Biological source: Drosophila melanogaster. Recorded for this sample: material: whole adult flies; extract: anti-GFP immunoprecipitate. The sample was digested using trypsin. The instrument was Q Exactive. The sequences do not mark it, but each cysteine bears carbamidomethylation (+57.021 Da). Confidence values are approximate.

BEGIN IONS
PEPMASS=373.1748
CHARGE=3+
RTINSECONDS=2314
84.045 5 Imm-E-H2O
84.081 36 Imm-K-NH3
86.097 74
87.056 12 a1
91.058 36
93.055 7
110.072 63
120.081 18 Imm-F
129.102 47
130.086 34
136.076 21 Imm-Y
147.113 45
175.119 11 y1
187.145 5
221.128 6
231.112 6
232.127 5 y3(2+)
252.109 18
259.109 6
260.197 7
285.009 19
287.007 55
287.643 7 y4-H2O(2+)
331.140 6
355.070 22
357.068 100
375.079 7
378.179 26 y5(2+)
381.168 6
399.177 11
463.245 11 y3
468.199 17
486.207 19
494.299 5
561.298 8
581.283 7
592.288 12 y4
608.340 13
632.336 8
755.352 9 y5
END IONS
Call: NTFYECKR
Match confidence: 0.95
Other candidates: none close
Mods: only the fixed ones | Share of listed intensity explained: 21% | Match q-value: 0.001 | Protein match: Cytochrome c oxidase assembly factor 5 (Dmel\CG13018, Q4V429) | Species: Drosophila melanogaster | Measured neutral mass: 1116.503 Da | Order not fixed by the main ion series: N1-F3, C6-K7